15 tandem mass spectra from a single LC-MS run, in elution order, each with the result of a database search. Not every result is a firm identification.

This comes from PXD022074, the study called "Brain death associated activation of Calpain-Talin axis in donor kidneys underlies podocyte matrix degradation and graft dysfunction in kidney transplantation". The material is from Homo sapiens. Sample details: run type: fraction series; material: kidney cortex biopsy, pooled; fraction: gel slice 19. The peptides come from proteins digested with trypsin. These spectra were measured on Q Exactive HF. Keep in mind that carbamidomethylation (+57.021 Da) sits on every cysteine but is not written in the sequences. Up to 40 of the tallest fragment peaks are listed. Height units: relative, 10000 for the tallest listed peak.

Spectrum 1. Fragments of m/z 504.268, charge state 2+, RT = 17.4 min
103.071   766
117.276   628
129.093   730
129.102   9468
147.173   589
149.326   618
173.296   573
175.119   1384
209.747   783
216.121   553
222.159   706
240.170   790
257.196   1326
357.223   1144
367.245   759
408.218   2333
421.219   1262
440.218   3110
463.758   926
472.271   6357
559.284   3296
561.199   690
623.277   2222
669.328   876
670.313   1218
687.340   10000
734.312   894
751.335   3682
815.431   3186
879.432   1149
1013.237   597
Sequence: KKQSDVM(ox)R - 99%
Matched intensity: 58%; Bonds covered: 5 of 7; Organism: Homo sapiens
Explained peaks:
m/z 175.119: y1
m/z 421.219: y3
m/z 623.277: y5
m/z 751.335: y6
m/z 879.432: y7
m/z 440.218: y7^2+
m/z 257.196: b2
m/z 357.223: y3-CH4SO
m/z 559.284: y5-CH4SO
m/z 687.340: y6-CH4SO
m/z 734.312: y6-NH3
m/z 815.431: y7-CH4SO
m/z 408.218: y7-CH4SO^2+
m/z 240.170: b2-NH3
m/z 367.245: b3-H2O

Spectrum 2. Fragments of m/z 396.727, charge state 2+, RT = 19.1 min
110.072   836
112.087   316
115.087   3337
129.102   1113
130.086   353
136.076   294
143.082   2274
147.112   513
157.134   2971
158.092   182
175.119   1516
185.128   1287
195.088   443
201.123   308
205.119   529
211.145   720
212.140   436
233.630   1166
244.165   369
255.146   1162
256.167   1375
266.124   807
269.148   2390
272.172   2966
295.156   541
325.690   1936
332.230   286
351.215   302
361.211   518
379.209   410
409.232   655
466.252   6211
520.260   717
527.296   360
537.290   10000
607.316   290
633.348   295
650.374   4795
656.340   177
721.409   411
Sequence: AALAGHPR - 99%
Matched intensity: 88%; Bonds covered: 7 of 7; Organism: Homo sapiens
Explained peaks:
m/z 175.119: y1
m/z 272.172: y2
m/z 409.232: y3
m/z 466.252: y4
m/z 233.630: y4^2+
m/z 537.290: y5
m/z 269.148: y5^2+
m/z 650.374: y6
m/z 325.690: y6^2+
m/z 721.409: y7
m/z 361.211: y7^2+
m/z 143.082: b2
m/z 256.167: b3
m/z 158.092: y1-NH3
m/z 255.146: y2-NH3
m/z 520.260: y5-NH3
m/z 633.348: y6-NH3
m/z 115.087: a2
m/z 157.134: int AL-CO
m/z 185.128: int AL
m/z 195.088: int GH
m/z 266.124: int AGH
m/z 379.209: int LAGH
m/z 110.072: immonium H
m/z 112.087: immonium R-NH3

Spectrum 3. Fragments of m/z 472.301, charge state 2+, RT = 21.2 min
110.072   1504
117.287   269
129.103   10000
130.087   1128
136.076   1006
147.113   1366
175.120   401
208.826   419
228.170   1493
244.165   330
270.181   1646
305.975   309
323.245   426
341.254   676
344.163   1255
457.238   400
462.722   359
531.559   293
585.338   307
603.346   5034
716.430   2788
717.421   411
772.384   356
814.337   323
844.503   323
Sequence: VKLPSGSKK - 70%; alternatively anything else - 30%
Explained peaks:
m/z 147.113: y1
m/z 603.346: y6
m/z 716.430: y7
m/z 228.170: b2
m/z 341.254: b3
m/z 129.103: y1-H2O
m/z 130.087: y1-NH3
m/z 585.338: y6-H2O
m/z 323.245: b3-H2O
m/z 457.238: int PSGSK

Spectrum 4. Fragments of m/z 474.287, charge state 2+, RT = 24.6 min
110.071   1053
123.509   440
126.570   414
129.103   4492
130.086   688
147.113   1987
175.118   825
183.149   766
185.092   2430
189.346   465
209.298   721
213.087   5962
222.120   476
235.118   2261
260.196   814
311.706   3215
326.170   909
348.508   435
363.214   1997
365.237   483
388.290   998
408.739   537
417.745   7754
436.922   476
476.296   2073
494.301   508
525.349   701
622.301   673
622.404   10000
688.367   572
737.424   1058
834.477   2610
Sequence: IPDPHKLK - 99%
Matched intensity: 90%; Bonds covered: 7 of 7; Organism: Homo sapiens
Explained peaks:
m/z 147.113: y1
m/z 260.196: y2
m/z 388.290: y3
m/z 525.349: y4
m/z 622.404: y5
m/z 311.706: y5^2+
m/z 737.424: y6
m/z 834.477: y7
m/z 417.745: y7^2+
m/z 326.170: b3
m/z 688.367: b6
m/z 129.103: y1-H2O
m/z 130.086: y1-NH3
m/z 408.739: y7-H2O^2+
m/z 183.149: a2
m/z 185.092: int PD-CO
m/z 213.087: int PD
m/z 235.118: int PH
m/z 363.214: int PHK
m/z 476.296: int PHKL
m/z 110.071: immonium H

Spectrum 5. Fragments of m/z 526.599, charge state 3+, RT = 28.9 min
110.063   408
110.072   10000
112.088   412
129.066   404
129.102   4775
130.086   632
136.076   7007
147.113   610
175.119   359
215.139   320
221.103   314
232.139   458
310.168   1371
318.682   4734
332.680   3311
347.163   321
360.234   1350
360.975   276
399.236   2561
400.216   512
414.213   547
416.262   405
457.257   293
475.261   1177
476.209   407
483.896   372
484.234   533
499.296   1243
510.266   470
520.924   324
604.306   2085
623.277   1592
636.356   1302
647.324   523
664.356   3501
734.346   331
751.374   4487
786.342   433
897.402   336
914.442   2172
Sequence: RIEQHYFEDRGK - 99%
Matched intensity: 76%; Bonds covered: 7 of 11; Organism: Homo sapiens
Explained peaks:
m/z 147.113: y1
m/z 360.234: y3
m/z 475.261: y4
m/z 604.306: y5
m/z 751.374: y6
m/z 914.442: y7
m/z 399.236: b3
m/z 664.356: b5
m/z 332.680: b5^2+
m/z 414.213: b6^2+
m/z 129.102: y1-H2O
m/z 130.086: y1-NH3
m/z 457.257: y4-H2O
m/z 734.346: y6-NH3
m/z 510.266: b4-NH3
m/z 647.324: b5-NH3
m/z 636.356: a5
m/z 520.924: precursor-NH3^3+
m/z 110.072: immonium H
m/z 112.088: immonium R-NH3
m/z 136.076: immonium Y

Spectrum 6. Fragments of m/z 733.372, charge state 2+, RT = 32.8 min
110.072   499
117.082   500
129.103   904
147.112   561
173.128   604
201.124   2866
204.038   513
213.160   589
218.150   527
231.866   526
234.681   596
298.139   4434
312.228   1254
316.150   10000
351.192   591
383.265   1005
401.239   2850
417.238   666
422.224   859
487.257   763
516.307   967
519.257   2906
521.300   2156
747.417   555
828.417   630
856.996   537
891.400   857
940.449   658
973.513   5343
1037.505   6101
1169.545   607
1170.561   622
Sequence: LSDIPEGKNM(ox)AFK - 90%
Matched intensity: 67%; Bonds covered: 5 of 12
Explained peaks:
m/z 147.112: y1
m/z 940.449: y8
m/z 1037.505: y9
m/z 519.257: y9^2+
m/z 201.124: b2
m/z 316.150: b3
m/z 129.103: y1-H2O
m/z 747.417: y7-CH4SO
m/z 973.513: y9-CH4SO
m/z 487.257: y9-CH4SO^2+
m/z 298.139: b3-H2O
m/z 173.128: a2

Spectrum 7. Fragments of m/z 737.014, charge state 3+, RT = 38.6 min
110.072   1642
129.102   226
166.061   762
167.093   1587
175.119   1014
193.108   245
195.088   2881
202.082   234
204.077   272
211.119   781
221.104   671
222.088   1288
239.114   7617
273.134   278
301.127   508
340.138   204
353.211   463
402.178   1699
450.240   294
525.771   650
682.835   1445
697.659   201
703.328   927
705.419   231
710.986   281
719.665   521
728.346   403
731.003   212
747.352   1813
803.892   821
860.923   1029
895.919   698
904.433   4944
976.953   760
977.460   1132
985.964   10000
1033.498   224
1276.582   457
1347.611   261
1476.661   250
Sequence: THYSNIEANESEEVRQFR - 99%
Matched intensity: 81%; Bonds covered: 10 of 17; Organism: Homo sapiens
Explained peaks:
m/z 175.119: y1
m/z 705.419: y5
m/z 353.211: y5^2+
m/z 525.771: y8^2+
m/z 682.835: y11^2+
m/z 747.352: y12^2+
m/z 803.892: y13^2+
m/z 860.923: y14^2+
m/z 904.433: y15^2+
m/z 985.964: y16^2+
m/z 703.328: y17^3+
m/z 239.114: b2
m/z 402.178: b3
m/z 1033.498: y8-NH3
m/z 1276.582: y10-NH3
m/z 1476.661: y12-NH3
m/z 895.919: y15-NH3^2+
m/z 976.953: y16-H2O^2+
m/z 221.104: b2-H2O
m/z 211.119: a2
m/z 731.003: precursor-H2O^3+
m/z 202.082: int SN
m/z 273.134: int HY-CO
m/z 301.127: int HY
m/z 110.072: immonium H
m/z 977.460: y16-H2O^2+ isotope

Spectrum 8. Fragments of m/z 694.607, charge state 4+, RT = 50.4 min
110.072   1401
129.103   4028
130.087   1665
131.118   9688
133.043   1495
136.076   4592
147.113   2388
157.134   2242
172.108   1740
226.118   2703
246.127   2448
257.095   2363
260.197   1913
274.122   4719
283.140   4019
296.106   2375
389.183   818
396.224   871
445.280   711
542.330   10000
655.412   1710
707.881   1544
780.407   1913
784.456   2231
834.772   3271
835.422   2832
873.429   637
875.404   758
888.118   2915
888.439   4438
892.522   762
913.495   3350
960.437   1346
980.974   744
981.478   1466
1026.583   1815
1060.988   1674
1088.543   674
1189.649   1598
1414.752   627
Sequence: LCYSSDHEKLKPQYLEELPGQLK - 99%
Matched intensity: 69%; Bonds covered: 14 of 22; Organism: Homo sapiens
Explained peaks:
m/z 147.113: y1
m/z 260.197: y2
m/z 445.280: y4
m/z 542.330: y5
m/z 655.412: y6
m/z 784.456: y7
m/z 913.495: y8
m/z 1026.583: y9
m/z 1189.649: y10
m/z 1414.752: y12
m/z 707.881: y12^2+
m/z 892.522: y15^2+
m/z 780.407: y20^3+
m/z 834.772: y21^3+
m/z 888.118: y22^3+
m/z 274.122: b2
m/z 875.404: b14^2+
m/z 1060.988: b17^2+
m/z 129.103: y1-H2O
m/z 130.087: y1-NH3
m/z 246.127: a2
m/z 226.118: int PQ
m/z 283.140: int PGQ
m/z 389.183: int PQY
m/z 396.224: int LPGQ
m/z 110.072: immonium H
m/z 133.043: immonium C(cam)
m/z 136.076: immonium Y

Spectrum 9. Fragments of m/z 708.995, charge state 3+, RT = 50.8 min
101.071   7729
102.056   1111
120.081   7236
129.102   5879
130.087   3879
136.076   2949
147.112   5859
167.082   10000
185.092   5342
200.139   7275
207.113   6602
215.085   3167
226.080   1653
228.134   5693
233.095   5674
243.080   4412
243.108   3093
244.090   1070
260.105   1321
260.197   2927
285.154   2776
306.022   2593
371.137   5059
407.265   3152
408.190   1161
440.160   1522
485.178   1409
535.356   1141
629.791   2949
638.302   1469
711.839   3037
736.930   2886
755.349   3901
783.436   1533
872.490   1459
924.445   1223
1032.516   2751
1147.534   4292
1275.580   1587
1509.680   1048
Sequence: EMQNLSFQDCYSSKFLK - 99%
Matched intensity: 72%; Bonds covered: 10 of 16; Organism: Homo sapiens
Explained peaks:
m/z 147.112: y1
m/z 260.197: y2
m/z 407.265: y3
m/z 535.356: y4
m/z 872.490: y7
m/z 1032.516: y8
m/z 1147.534: y9
m/z 1275.580: y10
m/z 638.302: y10^2+
m/z 711.839: y11^2+
m/z 1509.680: y12
m/z 755.349: y12^2+
m/z 129.102: y1-H2O
m/z 130.087: y1-NH3
m/z 629.791: y10-NH3^2+
m/z 924.445: y15-NH3^2+
m/z 243.080: b2-H2O
m/z 371.137: b3-H2O
m/z 485.178: b4-H2O
m/z 102.056: a1
m/z 233.095: a2
m/z 200.139: int NL-CO
m/z 228.134: int NL
m/z 243.108: int QN
m/z 244.090: int QD
m/z 260.105: int MQ
m/z 101.071: immonium Q
m/z 120.081: immonium F
m/z 136.076: immonium Y

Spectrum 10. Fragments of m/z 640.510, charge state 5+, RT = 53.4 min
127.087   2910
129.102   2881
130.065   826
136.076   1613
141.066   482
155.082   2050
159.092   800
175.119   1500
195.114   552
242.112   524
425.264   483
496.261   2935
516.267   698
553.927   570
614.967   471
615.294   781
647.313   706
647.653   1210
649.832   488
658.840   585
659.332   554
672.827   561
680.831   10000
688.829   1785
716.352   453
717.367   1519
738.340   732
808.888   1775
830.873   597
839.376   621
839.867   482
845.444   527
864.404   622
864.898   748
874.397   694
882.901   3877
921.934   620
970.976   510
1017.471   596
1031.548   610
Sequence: ADCSNIDKILEPPEGQDEGVWKYEHLR - 90%
Matched intensity: 30%; Bonds covered: 10 of 26; Organism: Homo sapiens
Explained peaks:
m/z 175.119: y1
m/z 425.264: y3
m/z 717.367: y5
m/z 1031.548: y7
m/z 516.267: y7^2+
m/z 658.840: y10^2+
m/z 716.352: y11^2+
m/z 808.888: y13^2+
m/z 921.934: y15^2+
m/z 614.967: y15^3+
m/z 647.313: y16^3+
m/z 1017.471: b9
m/z 649.832: y10-H2O^2+
m/z 864.404: y14-H2O^2+
m/z 864.898: y14-NH3^2+
m/z 136.076: immonium Y
m/z 159.092: immonium W
m/z 647.653: y16^3+ isotope

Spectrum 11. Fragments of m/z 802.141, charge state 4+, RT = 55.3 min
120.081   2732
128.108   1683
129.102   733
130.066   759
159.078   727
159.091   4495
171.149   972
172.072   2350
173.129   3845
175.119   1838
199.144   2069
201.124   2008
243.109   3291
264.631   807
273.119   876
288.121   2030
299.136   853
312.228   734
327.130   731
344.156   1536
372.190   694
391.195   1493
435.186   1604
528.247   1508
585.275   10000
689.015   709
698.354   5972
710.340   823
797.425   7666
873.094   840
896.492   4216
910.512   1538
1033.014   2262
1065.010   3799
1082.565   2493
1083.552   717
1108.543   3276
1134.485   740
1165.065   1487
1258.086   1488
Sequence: VTNGAFTGEISPGM(ox)IKDCGATWVVLGHSER - 90%
Matched intensity: 89%; Bonds covered: 14 of 29; Organism: Homo sapiens
Explained peaks:
m/z 175.119: y1
m/z 391.195: y3
m/z 528.247: y4
m/z 264.631: y4^2+
m/z 585.275: y5
m/z 698.354: y6
m/z 797.425: y7
m/z 896.492: y8
m/z 1082.565: y9
m/z 1065.010: y19^2+
m/z 710.340: y19^3+
m/z 1108.543: y20^2+
m/z 1165.065: y21^2+
m/z 1258.086: y23^2+
m/z 201.124: b2
m/z 372.190: b4
m/z 1033.014: y19-CH4SO^2+
m/z 173.129: a2
m/z 159.078: int TG
m/z 171.149: int VV-CO
m/z 172.072: int NG
m/z 199.144: int VV
m/z 243.109: int NGA
m/z 273.119: int TNG
m/z 288.121: int TGE
m/z 312.228: int VVL
m/z 344.156: int TNGA
m/z 435.186: int FTGE
m/z 120.081: immonium F
m/z 159.091: immonium W

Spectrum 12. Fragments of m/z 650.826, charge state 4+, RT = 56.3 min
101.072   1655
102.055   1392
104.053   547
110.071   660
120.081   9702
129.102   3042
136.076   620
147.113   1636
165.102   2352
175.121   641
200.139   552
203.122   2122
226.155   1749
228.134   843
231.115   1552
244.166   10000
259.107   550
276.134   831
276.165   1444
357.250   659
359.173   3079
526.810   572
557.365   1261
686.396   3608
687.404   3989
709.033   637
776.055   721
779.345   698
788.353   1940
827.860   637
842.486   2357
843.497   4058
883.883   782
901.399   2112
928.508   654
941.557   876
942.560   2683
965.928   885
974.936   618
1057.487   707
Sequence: FQSNHMDMVRIESPEEISLLPK - 90%
Matched intensity: 57%; Bonds covered: 8 of 21; Organism: Homo sapiens
Explained peaks:
m/z 147.113: y1
m/z 244.166: y2
m/z 357.250: y3
m/z 557.365: y5
m/z 276.134: b2
m/z 788.353: b13^2+
m/z 901.399: b15^2+
m/z 965.928: b16^2+
m/z 129.102: y1-H2O
m/z 226.155: y2-H2O
m/z 259.107: b2-NH3
m/z 779.345: b13-H2O^2+
m/z 203.122: int MV-CO
m/z 231.115: int MV
m/z 101.072: immonium Q
m/z 102.055: immonium E
m/z 104.053: immonium M
m/z 110.071: immonium H
m/z 120.081: immonium F

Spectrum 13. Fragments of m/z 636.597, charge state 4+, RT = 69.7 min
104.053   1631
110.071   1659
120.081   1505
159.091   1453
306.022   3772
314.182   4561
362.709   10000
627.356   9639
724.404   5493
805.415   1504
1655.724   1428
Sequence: MELLAHLLGEKWMGPIPPAVNAR - 60%; alternatively anything else - 40%
Explained peaks:
m/z 627.356: y6
m/z 314.182: y6^2+
m/z 724.404: y7
m/z 362.709: y7^2+
m/z 805.415: b14^2+
m/z 104.053: immonium M
m/z 110.071: immonium H
m/z 159.091: immonium W

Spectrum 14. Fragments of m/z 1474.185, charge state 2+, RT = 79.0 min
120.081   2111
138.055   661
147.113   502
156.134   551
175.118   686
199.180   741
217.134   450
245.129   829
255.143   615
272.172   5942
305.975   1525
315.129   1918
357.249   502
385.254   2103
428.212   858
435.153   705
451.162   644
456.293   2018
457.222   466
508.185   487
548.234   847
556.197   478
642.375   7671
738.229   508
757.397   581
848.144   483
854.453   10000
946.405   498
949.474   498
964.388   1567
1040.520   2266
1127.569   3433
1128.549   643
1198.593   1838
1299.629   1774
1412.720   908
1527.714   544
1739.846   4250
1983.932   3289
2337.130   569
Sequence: LLDDGFGMDPFPDDLTASWPDWALPR - 99%
Matched intensity: 79%; Bonds covered: 15 of 25; Organism: Homo sapiens
Explained peaks:
m/z 175.118: y1
m/z 272.172: y2
m/z 385.254: y3
m/z 456.293: y4
m/z 642.375: y5
m/z 757.397: y6
m/z 854.453: y7
m/z 1040.520: y8
m/z 1127.569: y9
m/z 1198.593: y10
m/z 1299.629: y11
m/z 1412.720: y12
m/z 1739.846: y15
m/z 1983.932: y17
m/z 457.222: b4
m/z 255.143: y2-NH3
m/z 946.405: b9-H2O
m/z 199.180: a2
m/z 217.134: int PF-CO
m/z 245.129: int PF
m/z 451.162: int FGMD
m/z 120.081: immonium F

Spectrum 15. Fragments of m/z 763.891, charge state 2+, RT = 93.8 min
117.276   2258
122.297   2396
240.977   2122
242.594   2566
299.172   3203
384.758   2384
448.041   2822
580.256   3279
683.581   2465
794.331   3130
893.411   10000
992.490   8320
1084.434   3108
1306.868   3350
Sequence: GLQVHVVVDACSSR - 90%
Matched intensity: 54%; Bonds covered: 5 of 13; Organism: Homo sapiens
Explained peaks:
m/z 580.256: y5
m/z 794.331: y7
m/z 893.411: y8
m/z 992.490: y9
m/z 299.172: b3